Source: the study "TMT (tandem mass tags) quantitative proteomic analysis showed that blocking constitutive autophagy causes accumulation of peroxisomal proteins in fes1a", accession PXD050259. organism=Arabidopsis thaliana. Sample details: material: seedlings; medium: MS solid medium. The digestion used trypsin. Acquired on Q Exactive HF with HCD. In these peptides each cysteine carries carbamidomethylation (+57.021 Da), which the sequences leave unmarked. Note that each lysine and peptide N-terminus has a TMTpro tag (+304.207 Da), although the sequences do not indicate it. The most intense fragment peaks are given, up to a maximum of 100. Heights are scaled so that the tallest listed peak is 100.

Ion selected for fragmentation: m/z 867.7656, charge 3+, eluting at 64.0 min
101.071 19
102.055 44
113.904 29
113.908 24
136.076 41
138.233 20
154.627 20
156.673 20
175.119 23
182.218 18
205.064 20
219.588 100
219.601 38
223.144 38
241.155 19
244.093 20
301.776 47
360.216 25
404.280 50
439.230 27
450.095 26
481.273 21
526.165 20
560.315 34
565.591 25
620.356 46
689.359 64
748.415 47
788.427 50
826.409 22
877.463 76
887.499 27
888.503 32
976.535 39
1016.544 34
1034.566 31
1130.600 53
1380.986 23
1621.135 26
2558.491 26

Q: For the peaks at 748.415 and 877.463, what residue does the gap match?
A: The interval measures 129.048 and matches glutamate (E), residue mass 129.043.

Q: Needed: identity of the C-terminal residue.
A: R, that is, arginine.

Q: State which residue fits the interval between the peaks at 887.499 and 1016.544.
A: The interval measures 129.045 and matches glutamate (E), residue mass 129.043.

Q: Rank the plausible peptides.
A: VSEQEVGM(+15.99)YQNEVVESQGIR, probability 0.99

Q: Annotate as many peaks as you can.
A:
imm. Q 101.071
imm. E 102.055
imm. Y 136.076
y_1 175.119
int. GM(+15.99) 205.064
int. NE 244.093
b_1 404.280
y_5 560.315
b_3 620.356
y_6 689.359
b_4 748.415
y_7 788.427
b_5 877.463
y_8 887.499
b_6 976.535
y_9 1016.544
y_10 1130.600

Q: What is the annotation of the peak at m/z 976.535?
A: Peak at m/z 976.535, assigned b_6: the first 6 residues (VSEQEV), charge 1+.

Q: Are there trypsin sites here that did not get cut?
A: Missed cleavages: none.

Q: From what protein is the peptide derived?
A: indole-3-glycerol-phosphate synthase (AT9943_LOCUS21613, A0A7G2FGM4), residues 162 to 181 (shared; other genes: 1).